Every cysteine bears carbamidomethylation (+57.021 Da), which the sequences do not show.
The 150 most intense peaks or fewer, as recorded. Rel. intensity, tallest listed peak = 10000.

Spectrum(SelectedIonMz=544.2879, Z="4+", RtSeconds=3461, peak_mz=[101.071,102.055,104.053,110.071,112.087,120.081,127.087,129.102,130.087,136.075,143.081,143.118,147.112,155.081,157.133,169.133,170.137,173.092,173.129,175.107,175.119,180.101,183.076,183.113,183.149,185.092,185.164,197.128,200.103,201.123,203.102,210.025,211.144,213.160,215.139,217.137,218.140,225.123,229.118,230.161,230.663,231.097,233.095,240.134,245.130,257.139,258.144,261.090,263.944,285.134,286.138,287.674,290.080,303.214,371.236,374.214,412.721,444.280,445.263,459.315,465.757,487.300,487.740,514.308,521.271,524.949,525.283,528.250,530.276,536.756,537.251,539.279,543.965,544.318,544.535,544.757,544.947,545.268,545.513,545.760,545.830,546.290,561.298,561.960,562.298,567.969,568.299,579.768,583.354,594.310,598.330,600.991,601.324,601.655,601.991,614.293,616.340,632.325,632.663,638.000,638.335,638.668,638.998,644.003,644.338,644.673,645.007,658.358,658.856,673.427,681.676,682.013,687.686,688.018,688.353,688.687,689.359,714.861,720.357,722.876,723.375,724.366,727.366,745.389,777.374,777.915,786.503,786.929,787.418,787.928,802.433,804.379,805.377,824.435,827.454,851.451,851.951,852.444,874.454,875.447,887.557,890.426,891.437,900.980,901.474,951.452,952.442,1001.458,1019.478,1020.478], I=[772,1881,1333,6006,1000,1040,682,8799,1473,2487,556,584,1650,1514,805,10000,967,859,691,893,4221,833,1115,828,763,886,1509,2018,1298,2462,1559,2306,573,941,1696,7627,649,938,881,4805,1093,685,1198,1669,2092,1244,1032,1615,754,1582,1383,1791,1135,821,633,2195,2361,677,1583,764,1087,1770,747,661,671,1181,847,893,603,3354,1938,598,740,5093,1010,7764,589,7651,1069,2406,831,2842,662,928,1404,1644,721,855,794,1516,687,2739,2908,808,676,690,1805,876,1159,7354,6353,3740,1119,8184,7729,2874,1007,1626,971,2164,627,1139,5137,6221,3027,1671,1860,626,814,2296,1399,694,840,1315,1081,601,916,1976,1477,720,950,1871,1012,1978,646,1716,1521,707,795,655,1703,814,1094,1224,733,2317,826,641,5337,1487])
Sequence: LMEVEKEKQELQDDKRR [99%]
PTMs: none
Formula: C90H156N28O32S
Calculated monoisotopic mass: 2173.1161 Da
Mass error: +2.9 ppm
Bond coverage: 13 of 16
Source protein: Nucleoprotein TPR (TPR, P12270)
Species: Homo sapiens
Annotation: 101.071 Imm-Q | 102.055 Imm-E | 104.053 Imm-M | 112.087 Imm-R-NH3 | 175.119 y1 | 217.137 a2 | 218.140 a2 isotope | 230.161 y3(2+) | 230.663 y3(2+) isotope | 245.130 b2 | 287.674 y4(2+) | 459.315 y3 | 465.757 y7(2+) | 521.271 y8-H2O(2+) | 524.949 y12(3+) | 525.283 y12(3+) isotope | 530.276 y8(2+) | 567.969 y13(3+) | 568.299 y13(3+) isotope | 594.310 y9(2+) | 600.991 y14(3+) | 601.324 y14(3+) isotope | 601.655 y14(3+) 2nd isotope | 601.991 y14(3+) 3rd isotope | 614.293 b10-NH3(2+) | 644.003 y15(3+) | 644.338 y15(3+) isotope | 644.673 y15(3+) 2nd isotope | 645.007 y15(3+) 3rd isotope | 658.358 y10(2+) | 658.856 y10(2+) isotope | 687.686 y16(3+) | 688.018 y16(3+) isotope | 688.353 y16(3+) 2nd isotope | 688.687 y16(3+) 3rd isotope | 722.876 y11(2+) | 723.375 y11(2+) isotope | 777.915 y12-H2O(2+) | 786.929 y12(2+) | 851.451 y13(2+) | 851.951 y13(2+) isotope | 900.980 y14(2+) | 901.474 y14(2+) isotope

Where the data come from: The sample originates from Homo sapiens. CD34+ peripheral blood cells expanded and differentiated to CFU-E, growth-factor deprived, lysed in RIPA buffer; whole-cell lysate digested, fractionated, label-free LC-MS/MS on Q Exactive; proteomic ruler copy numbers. The sample: strain: primary erythroid progenitor (CFU-E) cells; material: whole cell lysate; clinical group: healthy donor; treatment: unstimulated, growth factor deprived; method: label-free LC-MS/MS, Q Exactive. Cleaved with trypsin. Ions fragmented via HCD.